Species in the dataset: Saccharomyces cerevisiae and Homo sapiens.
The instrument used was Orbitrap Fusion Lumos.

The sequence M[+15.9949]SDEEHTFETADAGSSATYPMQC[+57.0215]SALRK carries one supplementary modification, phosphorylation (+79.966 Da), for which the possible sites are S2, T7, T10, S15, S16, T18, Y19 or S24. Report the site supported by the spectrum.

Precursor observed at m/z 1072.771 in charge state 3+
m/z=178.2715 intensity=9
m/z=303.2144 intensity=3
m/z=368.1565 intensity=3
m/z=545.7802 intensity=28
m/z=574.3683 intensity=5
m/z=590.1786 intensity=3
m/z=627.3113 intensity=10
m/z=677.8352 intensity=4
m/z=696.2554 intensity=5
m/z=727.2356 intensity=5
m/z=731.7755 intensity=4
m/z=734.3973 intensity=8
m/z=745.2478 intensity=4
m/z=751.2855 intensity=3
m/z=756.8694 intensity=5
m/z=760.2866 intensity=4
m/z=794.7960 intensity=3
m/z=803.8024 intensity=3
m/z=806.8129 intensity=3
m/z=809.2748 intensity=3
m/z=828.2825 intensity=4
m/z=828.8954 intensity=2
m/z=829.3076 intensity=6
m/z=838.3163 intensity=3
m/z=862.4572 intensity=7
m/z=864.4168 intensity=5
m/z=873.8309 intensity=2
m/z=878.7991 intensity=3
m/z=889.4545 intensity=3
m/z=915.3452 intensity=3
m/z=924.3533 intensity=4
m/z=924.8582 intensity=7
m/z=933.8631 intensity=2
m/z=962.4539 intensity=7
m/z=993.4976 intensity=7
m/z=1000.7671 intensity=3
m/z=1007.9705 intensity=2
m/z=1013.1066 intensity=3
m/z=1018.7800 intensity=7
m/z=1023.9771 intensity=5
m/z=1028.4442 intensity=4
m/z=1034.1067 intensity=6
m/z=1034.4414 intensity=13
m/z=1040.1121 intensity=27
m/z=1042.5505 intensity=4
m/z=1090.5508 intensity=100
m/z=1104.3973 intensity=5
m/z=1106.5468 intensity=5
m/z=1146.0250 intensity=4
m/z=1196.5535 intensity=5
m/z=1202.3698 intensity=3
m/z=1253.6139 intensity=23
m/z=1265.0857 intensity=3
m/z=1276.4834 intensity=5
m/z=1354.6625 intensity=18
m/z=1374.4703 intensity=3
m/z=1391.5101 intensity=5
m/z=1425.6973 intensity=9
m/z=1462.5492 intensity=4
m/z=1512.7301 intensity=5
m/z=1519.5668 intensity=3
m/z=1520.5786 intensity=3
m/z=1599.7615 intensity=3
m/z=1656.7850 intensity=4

S2 is the modified position, so the peptide reads M[+15.9949]S[+79.9663]DEEHTFETADAGSSATYPMQC[+57.0215]SALRK. S2 fits y22++ at 1196.5535 and y23++ at 1265.0857; the alternative, T7, fails to. S2 accounts for y21++ at 1146.0250, y22++ at 1196.5535 and b9+ at 1202.3698, which T10 cannot do. The ion evidence from y16++ at 864.4168, y21++ at 1146.0250 and y22++ at 1196.5535 matches a modified S2 and not a modification on S15.

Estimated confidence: almost certain
Labelled peaks: 303.2144: y2+; 368.1565: internal EHT; 545.7802: y9++; 574.3683: y5+; 590.1786: b5-H3PO4+; 627.3113: y10++; 677.8352: y11++; 696.2554: b12-H3PO4++; 727.2356: b6-H3PO4+; 731.7755: b13-H3PO4++; 734.3973: y6+; 745.2478: b12++; 756.8694: y13++; 760.2866: b14-H3PO4++; 803.8024: b15-H3PO4++; 809.2748: b14++; 828.2825: b7-H3PO4+; 828.8954: y15++; 862.4572: y7+; 864.4168: y16++; 993.4976: y8+; 1007.9705: y19++; 1040.1121: precursor-H3PO4+++; 1090.5508: y9+; 1104.3973: b9-H3PO4+; 1146.0250: y21++; 1196.5535: y22++; 1202.3698: b9+; 1253.6139: y10+; 1265.0857: y23++; 1276.4834: b11-H3PO4+; 1354.6625: y11+; 1391.5101: b12-H3PO4+; 1425.6973: y12+; 1462.5492: b13-H3PO4+; 1512.7301: y13+; 1519.5668: b14-H3PO4+; 1520.5786: b14-H3PO4+ 13C; 1599.7615: y14+; 1656.7850: y15+